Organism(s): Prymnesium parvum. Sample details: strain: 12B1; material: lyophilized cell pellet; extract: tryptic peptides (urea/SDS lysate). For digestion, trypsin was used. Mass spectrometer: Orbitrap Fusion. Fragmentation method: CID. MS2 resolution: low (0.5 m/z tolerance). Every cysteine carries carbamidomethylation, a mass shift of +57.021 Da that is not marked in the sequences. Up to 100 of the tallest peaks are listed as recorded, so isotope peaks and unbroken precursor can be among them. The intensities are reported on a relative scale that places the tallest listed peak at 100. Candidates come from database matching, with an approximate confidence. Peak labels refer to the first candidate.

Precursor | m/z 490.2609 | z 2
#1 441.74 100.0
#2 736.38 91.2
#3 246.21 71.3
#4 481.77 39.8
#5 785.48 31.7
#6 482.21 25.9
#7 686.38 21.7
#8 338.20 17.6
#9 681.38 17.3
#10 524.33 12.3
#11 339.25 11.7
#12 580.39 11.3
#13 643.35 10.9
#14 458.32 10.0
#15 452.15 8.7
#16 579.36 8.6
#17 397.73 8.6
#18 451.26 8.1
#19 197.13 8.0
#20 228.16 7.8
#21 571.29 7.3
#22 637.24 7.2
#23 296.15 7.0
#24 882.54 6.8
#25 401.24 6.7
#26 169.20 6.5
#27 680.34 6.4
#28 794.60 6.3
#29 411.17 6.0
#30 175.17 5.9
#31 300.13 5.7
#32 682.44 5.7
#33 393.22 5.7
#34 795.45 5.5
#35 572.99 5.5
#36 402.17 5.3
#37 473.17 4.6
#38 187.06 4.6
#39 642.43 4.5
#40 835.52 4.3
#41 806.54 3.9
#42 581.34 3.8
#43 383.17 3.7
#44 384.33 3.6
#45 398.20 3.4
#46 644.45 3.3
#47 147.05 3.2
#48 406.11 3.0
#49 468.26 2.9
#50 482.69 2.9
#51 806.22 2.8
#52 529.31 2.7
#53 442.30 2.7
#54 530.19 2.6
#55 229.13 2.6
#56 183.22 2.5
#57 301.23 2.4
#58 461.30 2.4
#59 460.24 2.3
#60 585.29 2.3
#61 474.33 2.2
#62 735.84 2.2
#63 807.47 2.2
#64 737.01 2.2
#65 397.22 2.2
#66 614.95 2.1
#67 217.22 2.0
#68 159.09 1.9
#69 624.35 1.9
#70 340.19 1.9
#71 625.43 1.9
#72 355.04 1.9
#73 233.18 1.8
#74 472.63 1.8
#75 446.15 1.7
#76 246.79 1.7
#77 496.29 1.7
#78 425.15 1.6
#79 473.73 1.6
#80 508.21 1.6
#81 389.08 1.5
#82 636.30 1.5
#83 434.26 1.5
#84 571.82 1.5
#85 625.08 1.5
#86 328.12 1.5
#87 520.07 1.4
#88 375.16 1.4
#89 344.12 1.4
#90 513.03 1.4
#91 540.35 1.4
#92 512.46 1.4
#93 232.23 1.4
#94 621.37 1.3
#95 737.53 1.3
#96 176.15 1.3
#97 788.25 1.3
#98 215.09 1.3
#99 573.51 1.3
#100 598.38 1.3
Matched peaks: 169.20 b2-H2O, 175.17 y1, 187.06 b2, 300.13 b3, 338.20 y2, 383.17 b4-H2O, 397.73 y6++, 401.24 b4, 451.26 y3, 482.21 parent-NH3++, 529.31 b5, 579.36 y4, 642.43 b6, 680.34 y5
Rank 1: ADLTQLYR, probable, 90%
Mods: none; Calculated mass: 978.5134 Da; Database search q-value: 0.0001; Neutral mass: 978.507 Da; Order not shown by the fragments: A1-D2